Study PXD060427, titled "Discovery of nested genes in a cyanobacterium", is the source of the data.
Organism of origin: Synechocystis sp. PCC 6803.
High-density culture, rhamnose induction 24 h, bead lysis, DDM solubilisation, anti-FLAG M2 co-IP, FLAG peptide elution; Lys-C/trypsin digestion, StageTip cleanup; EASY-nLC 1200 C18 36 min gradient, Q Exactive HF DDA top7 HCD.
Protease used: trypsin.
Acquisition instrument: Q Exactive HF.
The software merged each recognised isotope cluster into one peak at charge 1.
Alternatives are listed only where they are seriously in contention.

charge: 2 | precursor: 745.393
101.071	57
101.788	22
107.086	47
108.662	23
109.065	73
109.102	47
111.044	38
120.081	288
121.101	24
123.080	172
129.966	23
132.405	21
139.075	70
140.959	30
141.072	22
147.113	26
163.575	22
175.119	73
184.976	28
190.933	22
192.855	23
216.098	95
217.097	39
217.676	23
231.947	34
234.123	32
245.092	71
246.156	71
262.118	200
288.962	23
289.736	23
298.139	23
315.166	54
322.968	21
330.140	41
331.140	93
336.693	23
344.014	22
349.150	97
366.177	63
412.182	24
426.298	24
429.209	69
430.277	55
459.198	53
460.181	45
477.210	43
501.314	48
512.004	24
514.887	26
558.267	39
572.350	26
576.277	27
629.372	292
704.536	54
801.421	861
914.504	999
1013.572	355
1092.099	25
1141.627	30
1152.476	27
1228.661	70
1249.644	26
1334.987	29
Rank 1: FNSQVLGDGAAAIAR
P(correct): 99%
Modified residues: none | Calculated mass: 1488.7685 Da | Matched intensity: 76% | Bond coverage: 11 of 14 | Order taken from the database: F1-N2, G7-D8, A12-I13
Fragment matches: 175.119: y1 | 246.156: y2 | 430.277: y4 | 501.314: y5 | 572.350: y6 | 629.372: y7 | 801.421: y9 | 914.504: y10 | 1013.572: y11 | 1141.627: y12 | 1228.661: y13 | 262.118: b2 | 349.150: b3 | 477.210: b4 | 576.277: b5 | 245.092: b2-NH3 | 331.140: b3-H2O | 459.198: b4-H2O | 460.181: b4-NH3 | 558.267: b5-H2O | 234.123: a2 | 216.098: int(SQ) | 315.166: int(SQV) | 330.140: int(NSQ) | 429.209: int(NSQV) | 101.071: imm Q | 120.081: imm F